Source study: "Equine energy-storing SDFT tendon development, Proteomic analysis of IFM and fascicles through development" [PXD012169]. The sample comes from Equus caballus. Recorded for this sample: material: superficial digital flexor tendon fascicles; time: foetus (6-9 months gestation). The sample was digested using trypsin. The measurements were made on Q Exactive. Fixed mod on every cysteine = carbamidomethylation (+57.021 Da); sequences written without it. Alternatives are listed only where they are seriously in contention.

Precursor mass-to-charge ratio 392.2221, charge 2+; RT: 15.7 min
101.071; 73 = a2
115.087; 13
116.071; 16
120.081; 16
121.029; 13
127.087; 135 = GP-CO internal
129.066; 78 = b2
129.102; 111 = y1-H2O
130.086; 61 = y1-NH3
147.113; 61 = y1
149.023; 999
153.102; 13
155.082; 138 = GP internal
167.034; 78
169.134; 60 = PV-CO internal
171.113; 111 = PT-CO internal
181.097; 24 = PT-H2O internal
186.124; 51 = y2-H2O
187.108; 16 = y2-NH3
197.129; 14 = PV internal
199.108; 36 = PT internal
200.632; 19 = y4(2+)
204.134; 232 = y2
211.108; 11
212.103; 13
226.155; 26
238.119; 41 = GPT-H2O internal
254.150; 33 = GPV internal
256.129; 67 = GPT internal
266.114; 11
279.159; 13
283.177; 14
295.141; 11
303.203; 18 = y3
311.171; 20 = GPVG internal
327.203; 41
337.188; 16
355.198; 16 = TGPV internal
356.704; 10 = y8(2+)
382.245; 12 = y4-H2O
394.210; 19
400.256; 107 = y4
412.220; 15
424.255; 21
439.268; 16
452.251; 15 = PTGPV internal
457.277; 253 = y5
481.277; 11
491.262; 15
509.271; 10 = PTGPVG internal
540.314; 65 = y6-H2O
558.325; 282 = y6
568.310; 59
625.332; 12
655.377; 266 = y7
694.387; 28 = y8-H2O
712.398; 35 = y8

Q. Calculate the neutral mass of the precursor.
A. Taking the proton mass 1.00728 off the m/z and then multiplying by 2 gives 782.430 Da.

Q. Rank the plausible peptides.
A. AGPTGPVGK - 99%

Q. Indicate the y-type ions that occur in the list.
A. y1, y2, y3, y4, y5, y6, y7 and y8.

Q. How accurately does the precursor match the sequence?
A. Calculation gives m/z 392.2216, hence an error of +1.3 ppm.

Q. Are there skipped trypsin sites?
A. Missed sites: 0.

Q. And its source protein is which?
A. Collagen type I alpha 2 chain (COL1A2, F6RTI8), residues 1054 to 1062.